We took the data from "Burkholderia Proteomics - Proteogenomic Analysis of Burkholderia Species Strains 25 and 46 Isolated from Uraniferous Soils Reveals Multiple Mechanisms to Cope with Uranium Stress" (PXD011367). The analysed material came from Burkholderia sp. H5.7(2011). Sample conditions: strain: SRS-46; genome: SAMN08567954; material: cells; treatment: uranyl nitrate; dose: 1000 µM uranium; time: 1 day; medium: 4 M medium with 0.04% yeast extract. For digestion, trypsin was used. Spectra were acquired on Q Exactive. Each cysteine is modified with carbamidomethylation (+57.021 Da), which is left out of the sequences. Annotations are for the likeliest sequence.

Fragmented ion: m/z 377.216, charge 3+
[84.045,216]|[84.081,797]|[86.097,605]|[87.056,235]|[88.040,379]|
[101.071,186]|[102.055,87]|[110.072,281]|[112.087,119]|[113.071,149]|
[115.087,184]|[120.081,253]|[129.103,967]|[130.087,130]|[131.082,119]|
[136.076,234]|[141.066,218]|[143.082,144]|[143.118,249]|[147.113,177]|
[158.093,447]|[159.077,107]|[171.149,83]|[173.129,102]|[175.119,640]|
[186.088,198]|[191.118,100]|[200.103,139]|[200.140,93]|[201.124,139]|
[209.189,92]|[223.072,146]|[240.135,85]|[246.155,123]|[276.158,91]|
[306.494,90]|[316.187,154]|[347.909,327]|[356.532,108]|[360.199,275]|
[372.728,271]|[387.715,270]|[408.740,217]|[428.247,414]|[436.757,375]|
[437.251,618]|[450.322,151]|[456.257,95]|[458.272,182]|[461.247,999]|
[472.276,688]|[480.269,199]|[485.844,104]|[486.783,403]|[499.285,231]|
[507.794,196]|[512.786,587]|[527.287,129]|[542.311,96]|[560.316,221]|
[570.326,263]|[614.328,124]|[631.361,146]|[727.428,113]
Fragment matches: 175.119: y1, 246.155: y2, 360.199: y3, 461.247: y4, 560.316: y5, 200.140: b2, 428.247: b4, 499.285: b5, 570.326: b6, 158.093: y1-NH3, 542.311: y5-H2O, 614.328: y6-NH3, 84.045: immonium E-H2O, 84.081: immonium K-NH3, 87.056: immonium N, 102.055: immonium E, 112.087: immonium R-NH3
Interpretation: AKVEAAVTNAR
Certainty: very high, 99%
Also possible: none
PTMs: none | Theoretical neutral mass: 1128.6251 Da | Explained intensity: 33% | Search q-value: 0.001 | Protein match: Methyladenine glycosylase family protein (DM43_5897, A0AA88Z9Z5) | Observed mass: 1128.626 Da | Residues the ladder does not order: A1-K2, V3-E4